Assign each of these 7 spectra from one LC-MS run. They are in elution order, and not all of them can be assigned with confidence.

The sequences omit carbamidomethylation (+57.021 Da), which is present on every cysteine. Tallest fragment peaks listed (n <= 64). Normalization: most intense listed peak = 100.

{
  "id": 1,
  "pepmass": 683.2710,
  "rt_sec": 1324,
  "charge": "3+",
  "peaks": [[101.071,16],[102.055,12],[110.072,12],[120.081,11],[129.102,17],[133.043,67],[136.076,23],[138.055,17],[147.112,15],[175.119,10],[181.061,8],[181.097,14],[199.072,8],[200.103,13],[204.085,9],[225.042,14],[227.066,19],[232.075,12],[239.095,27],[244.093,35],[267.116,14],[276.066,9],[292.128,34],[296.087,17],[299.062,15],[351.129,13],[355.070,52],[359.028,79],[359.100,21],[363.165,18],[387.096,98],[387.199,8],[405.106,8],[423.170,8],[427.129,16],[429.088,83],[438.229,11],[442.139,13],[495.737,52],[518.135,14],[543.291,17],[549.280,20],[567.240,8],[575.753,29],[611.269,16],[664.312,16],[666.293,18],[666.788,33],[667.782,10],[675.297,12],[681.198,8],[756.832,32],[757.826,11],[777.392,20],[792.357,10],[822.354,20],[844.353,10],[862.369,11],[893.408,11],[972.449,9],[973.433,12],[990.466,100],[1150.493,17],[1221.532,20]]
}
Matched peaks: 101.071 (imm. Q); 102.055 (a1); 129.102 (y1-H2O); 133.043 (imm. C(cam)); 136.076 (imm. Y); 147.112 (y1); 200.103 (internal QA); 227.066 (b2-H2O); 232.075 (internal AC); 244.093 (internal QD); 276.066 (internal N(deam)C); 292.128 (internal YQ); 363.165 (internal YQA); 387.096 (b3-H2O); 405.106 (b3); 423.170 (internal MYQ); 495.737 (y8++); 518.135 (b4-H2O); 549.280 (y4); 567.240 (y9-NH3++); 575.753 (y9++); 611.269 (y10++); 664.312 (y5); 666.293 (y11-H2O++); 666.788 (y11-NH3++); 675.297 (y11++); 681.198 (b5-H2O); 756.832 (y12++); 792.357 (y6); 822.354 (y13++); 893.408 (y7); 972.449 (y8-H2O); 973.433 (y8-NH3); 990.466 (y8); 1150.493 (y9); 1221.532 (y10)
Interpretation: EN(deam)CMYQACPTQDCNKK
P(correct): 99%
Molecular formula: C80H126N24O31S4 | Calculated monoisotopic mass: 2046.7904 Da | Matched intensity: 61% | Backbone bonds with an ion: 11 of 15 | Source protein: Replication protein A 70 kDa DNA-binding subunit (RPA1, P27694) | Precursor neutral mass: 2046.791 Da

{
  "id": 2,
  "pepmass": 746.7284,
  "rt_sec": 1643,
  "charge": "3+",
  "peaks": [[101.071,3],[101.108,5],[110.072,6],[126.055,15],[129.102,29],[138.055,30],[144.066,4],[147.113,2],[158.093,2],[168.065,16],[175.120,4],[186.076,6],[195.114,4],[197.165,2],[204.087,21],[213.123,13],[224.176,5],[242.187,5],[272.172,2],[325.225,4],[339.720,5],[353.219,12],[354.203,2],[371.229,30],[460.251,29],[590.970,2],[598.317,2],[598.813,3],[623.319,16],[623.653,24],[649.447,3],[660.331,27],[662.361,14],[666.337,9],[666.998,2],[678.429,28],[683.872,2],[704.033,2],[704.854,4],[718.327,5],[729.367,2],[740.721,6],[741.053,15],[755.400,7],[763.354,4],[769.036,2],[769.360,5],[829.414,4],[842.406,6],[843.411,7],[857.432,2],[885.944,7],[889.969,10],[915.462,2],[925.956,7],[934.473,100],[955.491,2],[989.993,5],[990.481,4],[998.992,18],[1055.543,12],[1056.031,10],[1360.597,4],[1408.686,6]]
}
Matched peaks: 101.108 (a1); 158.093 (y1-NH3); 175.120 (y1); 224.176 (b2-H2O); 242.187 (b2); 272.172 (y2); 325.225 (internal KPV); 353.219 (b3-H2O); 354.203 (b3-NH3); 371.229 (b3); 460.251 (y4); 598.317 (y12++); 598.813 (y12++ 13C); 623.319 (y19+++); 623.653 (y19+++ 13C); 662.361 (y13++); 666.337 (y20+++); 704.033 (y21+++); 740.721 (p-H2O+++); 741.053 (p-NH3+++); 755.400 (y15++); 843.411 (y9); 857.432 (y17++); 885.944 (y18++); 889.969 (b18++); 915.462 (b9); 925.956 (y19-NH3++); 934.473 (y19++); 989.993 (y20-H2O++); 990.481 (y20-NH3++); 998.992 (y20++); 1055.543 (y21++)
Interpretation: KLEPGGFGEKPVRPGGGDTSPR
P(correct): 99%
Molecular formula: C97H156N30O31 | Calculated monoisotopic mass: 2237.1553 Da | Matched intensity: 58% | Backbone bonds with an ion: 12 of 21 | Source protein: Protein PRRC2B (PRRC2B, Q5JSZ5) | Precursor neutral mass: 2237.163 Da

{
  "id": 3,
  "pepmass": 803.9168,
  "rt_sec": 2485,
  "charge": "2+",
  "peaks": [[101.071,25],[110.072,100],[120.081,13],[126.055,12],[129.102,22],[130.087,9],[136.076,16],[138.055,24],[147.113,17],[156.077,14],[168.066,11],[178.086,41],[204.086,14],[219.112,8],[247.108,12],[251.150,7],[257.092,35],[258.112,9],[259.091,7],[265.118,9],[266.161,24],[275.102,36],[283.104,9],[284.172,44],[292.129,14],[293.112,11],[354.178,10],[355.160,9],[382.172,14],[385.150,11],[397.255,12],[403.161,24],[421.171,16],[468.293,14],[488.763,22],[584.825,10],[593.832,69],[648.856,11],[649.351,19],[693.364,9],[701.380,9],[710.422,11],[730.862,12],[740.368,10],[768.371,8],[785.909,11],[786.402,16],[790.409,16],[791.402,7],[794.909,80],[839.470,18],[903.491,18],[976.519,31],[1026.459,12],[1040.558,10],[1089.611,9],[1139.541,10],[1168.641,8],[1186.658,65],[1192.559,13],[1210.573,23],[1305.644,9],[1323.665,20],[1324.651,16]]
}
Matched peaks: 101.071 (imm. Q); 110.072 (imm. H); 129.102 (y1-H2O); 130.087 (y1-NH3); 136.076 (imm. Y); 147.113 (y1); 178.086 (a1); 251.150 (internal LH); 259.091 (internal EE); 265.118 (a2); 266.161 (y2-H2O); 275.102 (b2-H2O); 284.172 (y2); 293.112 (b2); 397.255 (y3); 403.161 (b3-H2O); 421.171 (b3); 468.293 (y4); 488.763 (y8++); 584.825 (y10-H2O++); 593.832 (y10++); 648.856 (y11-H2O++); 649.351 (y11-NH3++); 701.380 (y12++); 710.422 (y6); 730.862 (b12++); 740.368 (a6); 768.371 (b6); 794.909 (p-H2O++); 839.470 (y7); 976.519 (y8); 1026.459 (b8); 1089.611 (y9); 1139.541 (b9); 1168.641 (y10-H2O); 1186.658 (y10); 1192.559 (b10-H2O); 1210.573 (b10); 1305.644 (b11-H2O); 1323.665 (b11)
Interpretation: (ac)-YSQPLHEEIALHK
P(correct): 99%
Molecular formula: C73H111N19O22 | Calculated monoisotopic mass: 1605.8151 Da | Matched intensity: 74% | Backbone bonds with an ion: 12 of 12 | Precursor neutral mass: 1605.819 Da

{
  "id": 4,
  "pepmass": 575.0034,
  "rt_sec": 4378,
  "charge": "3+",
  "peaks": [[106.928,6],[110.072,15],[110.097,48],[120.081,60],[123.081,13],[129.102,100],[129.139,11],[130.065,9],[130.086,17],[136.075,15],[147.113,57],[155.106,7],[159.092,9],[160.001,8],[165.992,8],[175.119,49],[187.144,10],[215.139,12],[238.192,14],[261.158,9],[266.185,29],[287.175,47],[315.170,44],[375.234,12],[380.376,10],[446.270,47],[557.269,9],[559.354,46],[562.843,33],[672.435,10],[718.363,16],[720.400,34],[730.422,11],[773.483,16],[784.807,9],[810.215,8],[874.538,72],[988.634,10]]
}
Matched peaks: 110.072 (imm. H); 159.092 (imm. W); 175.119 (y1); 187.144 (internal IT-CO); 215.139 (internal IT); 266.185 (b2-H2O); 375.234 (y3); 446.270 (y4); 559.354 (y5); 562.843 (y10++); 672.435 (y6); 718.363 (b5-H2O); 720.400 (y12++); 773.483 (y7); 874.538 (y8)
Interpretation: (ac)-LKWEHITTLIASLR
P(correct): 99%
Molecular formula: C80H131N21O21 | Calculated monoisotopic mass: 1721.9828 Da | Matched intensity: 44% | Backbone bonds with an ion: 9 of 13 | Source protein: Mitogen-activated protein kinase kinase kinase 5 (MAP3K5, Q99683) | Precursor neutral mass: 1721.988 Da

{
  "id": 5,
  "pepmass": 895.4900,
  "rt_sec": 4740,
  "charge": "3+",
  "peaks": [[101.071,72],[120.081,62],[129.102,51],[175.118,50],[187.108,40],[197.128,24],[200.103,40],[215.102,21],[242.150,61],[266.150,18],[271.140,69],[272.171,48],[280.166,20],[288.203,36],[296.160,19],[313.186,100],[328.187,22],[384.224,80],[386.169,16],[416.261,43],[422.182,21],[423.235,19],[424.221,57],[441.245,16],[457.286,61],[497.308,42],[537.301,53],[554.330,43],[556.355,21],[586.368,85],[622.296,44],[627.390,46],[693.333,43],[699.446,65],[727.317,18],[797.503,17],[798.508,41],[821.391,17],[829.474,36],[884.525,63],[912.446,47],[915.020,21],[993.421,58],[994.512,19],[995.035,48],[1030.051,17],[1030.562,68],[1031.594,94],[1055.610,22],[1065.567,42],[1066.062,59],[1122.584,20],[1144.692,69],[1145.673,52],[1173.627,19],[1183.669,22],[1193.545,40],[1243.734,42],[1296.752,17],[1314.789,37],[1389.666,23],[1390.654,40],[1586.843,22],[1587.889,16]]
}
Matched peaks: 101.071 (a1); 120.081 (imm. F); 175.118 (y1); 200.103 (b2); 242.150 (internal LQ); 272.171 (y2); 296.160 (b3-NH3); 313.186 (b3); 384.224 (internal QLAA); 423.235 (b4-H2O); 424.221 (b4-NH3); 441.245 (b4); 457.286 (y4); 537.301 (b5-NH3); 554.330 (b5); 556.355 (y5); 627.390 (y6); 797.503 (y8); 798.508 (y8 13C); 829.474 (y18++); 884.525 (y9); 1030.051 (y22++); 1031.594 (y10); 1065.567 (y23++); 1066.062 (y23++ 13C); 1144.692 (y11); 1243.734 (y12); 1314.789 (y13)
Interpretation: QALQLAACGLAGGSAAVLFSAVAVGKPR with an M+1 precursor
P(correct): 90%
Molecular formula: C118H199N35O34S | Calculated monoisotopic mass: 2682.4639 Da | Matched intensity: 52% | Backbone bonds with an ion: 17 of 27 | Source protein: Serine/threonine-protein phosphatase PGAM5, mitochondrial (PGAM5, Q96HS1) | Precursor neutral mass: 2683.448 Da (M+1 peak)

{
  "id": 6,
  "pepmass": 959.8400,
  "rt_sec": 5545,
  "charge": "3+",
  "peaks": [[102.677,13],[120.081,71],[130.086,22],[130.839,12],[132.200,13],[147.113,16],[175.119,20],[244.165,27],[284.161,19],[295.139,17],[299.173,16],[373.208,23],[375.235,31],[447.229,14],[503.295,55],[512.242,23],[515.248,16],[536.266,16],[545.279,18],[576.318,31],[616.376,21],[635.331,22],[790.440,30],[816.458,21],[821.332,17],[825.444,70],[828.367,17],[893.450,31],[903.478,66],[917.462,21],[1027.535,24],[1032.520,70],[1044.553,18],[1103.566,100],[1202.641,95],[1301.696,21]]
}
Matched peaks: 175.119 (y1); 284.161 (b3-H2O); 299.173 (internal GQL); 373.208 (b4); 375.235 (y3); 503.295 (y4); 536.266 (b5); 616.376 (y5); 635.331 (b6); 816.458 (y7); 903.478 (y8); 1032.520 (y9); 1044.553 (b10-H2O); 1103.566 (y10); 1202.641 (y11); 1301.696 (y12)
Interpretation: TTVAYVINEASQGQLVVAESEALQSLR with an M+1 precursor
P(correct): 85%
Runners-up: anything else 15%
Molecular formula: C124H206N34O44 | Calculated monoisotopic mass: 2875.4927 Da | Matched intensity: 55% | Backbone bonds with an ion: 13 of 26 | Source protein: Mitogen-activated protein kinase kinase kinase 5 (MAP3K5, Q99683) | Precursor neutral mass: 2876.498 Da (M+1 peak)

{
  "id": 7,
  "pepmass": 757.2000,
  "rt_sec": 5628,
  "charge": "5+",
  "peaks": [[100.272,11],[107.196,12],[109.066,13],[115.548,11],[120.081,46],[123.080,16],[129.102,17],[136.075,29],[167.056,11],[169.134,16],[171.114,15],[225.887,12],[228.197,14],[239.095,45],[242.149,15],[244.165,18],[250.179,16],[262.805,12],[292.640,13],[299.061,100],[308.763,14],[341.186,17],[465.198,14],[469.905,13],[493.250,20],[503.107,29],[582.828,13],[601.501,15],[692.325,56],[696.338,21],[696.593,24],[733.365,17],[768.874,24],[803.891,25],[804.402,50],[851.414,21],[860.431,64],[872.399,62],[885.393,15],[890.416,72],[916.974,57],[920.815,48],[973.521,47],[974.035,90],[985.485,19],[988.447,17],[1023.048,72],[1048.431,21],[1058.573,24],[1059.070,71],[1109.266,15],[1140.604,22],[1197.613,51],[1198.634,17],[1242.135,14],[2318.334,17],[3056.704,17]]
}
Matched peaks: 120.081 (imm. F); 129.102 (y1-H2O); 136.075 (imm. Y); 469.905 (y11+++); 493.250 (b9-H2O++); 692.325 (b6); 803.891 (y14++); 851.414 (y15-H2O++); 860.431 (y15++); 872.399 (b8-H2O); 890.416 (b8); 916.974 (y16++); 973.521 (y17++); 985.485 (b9-H2O); 1023.048 (y18++); 1058.573 (y19++); 1059.070 (y19++ 13C)
Interpretation: KAFESEPTLQSGINYAVLLLAAGHQFESSFELRK with an M+1 precursor
P(correct): 65%
Runners-up: KAFESEPTLQSGIN(deam)YAVLLLAAGHQFESSFELRK 25%
Source protein: Mitogen-activated protein kinase kinase kinase 5 (MAP3K5, Q99683) | Precursor neutral mass: 3780.964 Da (M+1 peak)

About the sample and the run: Sample source (organism): Homo sapiens. Affinity or immunoprecipitation of ASK complexes from cell lysates, tryptic digestion, stable isotope-labelled peptide standards; size exclusion fractionation; LC-MS/MS on Q Exactive Plus with discovery and parallel reaction monitoring acquisition. Experimental condition: tag: FLAG. The peptides result from digestion with trypsin. The spectra were recorded with HCD fragmentation.